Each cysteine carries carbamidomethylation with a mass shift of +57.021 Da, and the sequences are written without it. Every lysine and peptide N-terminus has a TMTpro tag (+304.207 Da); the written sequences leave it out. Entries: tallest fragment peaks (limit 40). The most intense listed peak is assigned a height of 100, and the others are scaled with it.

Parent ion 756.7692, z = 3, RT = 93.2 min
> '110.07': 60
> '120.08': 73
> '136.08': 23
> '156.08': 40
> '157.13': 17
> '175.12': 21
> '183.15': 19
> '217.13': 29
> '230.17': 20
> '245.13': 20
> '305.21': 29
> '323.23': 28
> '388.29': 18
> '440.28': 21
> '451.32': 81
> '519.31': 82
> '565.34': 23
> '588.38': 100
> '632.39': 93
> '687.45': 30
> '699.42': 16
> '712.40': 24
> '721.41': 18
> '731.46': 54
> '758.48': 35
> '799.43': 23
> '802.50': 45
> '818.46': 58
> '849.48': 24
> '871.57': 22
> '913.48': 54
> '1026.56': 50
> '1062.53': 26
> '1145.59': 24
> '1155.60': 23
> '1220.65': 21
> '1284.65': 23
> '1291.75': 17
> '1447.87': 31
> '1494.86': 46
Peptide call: M(+15.99)LFSNIEEILAVHK [0.99]
PTMs: oxidation on M1; Share of listed intensity explained: 48%; Species: Rattus norvegicus; Residues whose order the peaks leave open: M1-L2
Labelled peaks: imm. H (110.07) | imm. F (120.08) | tag ion (305.21) | y1 (451.32) | b2 (565.34) | y2 (588.38) | y3 (687.45) | b3 (712.40) | y4 (758.48) | b4 (799.43) | b5-CH4SO (849.48) | y5 (871.57) | b5 (913.48) | b6 (1026.56) | b7 (1155.60) | b8-CH4SO (1220.65) | b8 (1284.65)

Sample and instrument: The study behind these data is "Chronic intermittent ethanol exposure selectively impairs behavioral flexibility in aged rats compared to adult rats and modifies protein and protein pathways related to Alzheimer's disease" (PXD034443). The sample analysed here came from Rattus norvegicus. Conditions of this sample: material: hippocampus; time: young adult (8 weeks old at start); tmt mix: ethanol gavage and water gavage rats; fraction: 15. Peptides were produced with trypsin as the protease. Instrument | Q Exactive HF.